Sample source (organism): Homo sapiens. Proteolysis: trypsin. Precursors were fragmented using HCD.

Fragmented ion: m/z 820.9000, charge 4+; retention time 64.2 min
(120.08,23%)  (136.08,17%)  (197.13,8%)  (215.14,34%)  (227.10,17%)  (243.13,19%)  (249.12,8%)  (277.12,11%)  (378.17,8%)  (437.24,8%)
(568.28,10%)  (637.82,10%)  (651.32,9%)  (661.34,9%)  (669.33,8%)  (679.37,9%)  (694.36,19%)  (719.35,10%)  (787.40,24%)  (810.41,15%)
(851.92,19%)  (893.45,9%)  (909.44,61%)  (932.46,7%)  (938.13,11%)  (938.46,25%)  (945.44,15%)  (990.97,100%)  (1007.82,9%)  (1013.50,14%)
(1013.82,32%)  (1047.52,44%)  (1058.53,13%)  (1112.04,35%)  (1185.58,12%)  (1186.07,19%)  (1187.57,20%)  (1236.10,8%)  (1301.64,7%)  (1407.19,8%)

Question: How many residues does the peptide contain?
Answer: The peptide has 27 residues.

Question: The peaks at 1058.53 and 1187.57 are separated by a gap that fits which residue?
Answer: The separation is 129.04, consistent with glutamate (E) at residue mass 129.04.

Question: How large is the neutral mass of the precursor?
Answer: First m/z − 1.00728, then × 4: 3279.571 Da.

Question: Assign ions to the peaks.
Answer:
990.97: y16++
909.44: y15++
1047.52: y17++
1112.04: y18++
215.14: a2+
1013.82: y25+++ M+1
787.40: y13++
120.08: imm F
1187.57: b10+
694.36: y12++
851.92: y14++
243.13: b2+
227.10: PE internal
136.08: imm Y
810.41: b7+
1013.50: y25+++
1058.53: b9+
1185.58: y19++
277.12: FE internal
938.13: y23+++
637.82: y11++
568.28: y14+++
893.45: b8-H2O+
679.37: b6+
378.17: TFE internal
669.33: PEPLMT internal
1236.10: y20++
249.12: TF internal
437.24: LPEP internal

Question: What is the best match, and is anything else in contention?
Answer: ELPEPLMTFELYDEWIQASNVQEQDKK (very strong)

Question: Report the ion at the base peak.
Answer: m/z 990.97 is due to y16++, that is, the last 16 residues (YDEWIQASNVQEQDKK), charge 2+.